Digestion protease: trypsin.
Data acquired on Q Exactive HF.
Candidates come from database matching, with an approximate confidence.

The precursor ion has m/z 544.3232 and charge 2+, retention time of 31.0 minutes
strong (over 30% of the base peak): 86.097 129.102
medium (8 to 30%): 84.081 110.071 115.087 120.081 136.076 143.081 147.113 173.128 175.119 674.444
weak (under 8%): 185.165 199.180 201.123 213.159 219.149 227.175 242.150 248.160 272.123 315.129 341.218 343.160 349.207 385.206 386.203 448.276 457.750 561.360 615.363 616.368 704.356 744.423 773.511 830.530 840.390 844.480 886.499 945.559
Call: AAN[+0.9840]GVILVTTK, 0.99
PTMs: deamidation on N3; Calculated monoisotopic mass: 1086.6285 Da; Precursor error: +3.1 ppm; Cleavages seen: 9 of 10; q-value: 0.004; Neutral mass: 1086.632 Da; Residues the ladder does not order: none
Identified fragments: K-NH3 immonium (84.081); L/I immonium (86.097); a2 (115.087); y1-H2O (129.102); b2 (143.081); y1 (147.113); int VT-CO (173.128); int VI-CO (185.165); int IL-CO (199.180); int VT (201.123); int VI (213.159); int IL (227.175); y2 (248.160); int N[+0.9840]GV (272.123); b4 (315.129); int AN[+0.9840]GV (343.160); y3 (349.207); int N[+0.9840]GVI (385.206); y4 (448.276); y5 (561.360); y6 (674.444); y7 (773.511); y8 (830.530); y9 (945.559)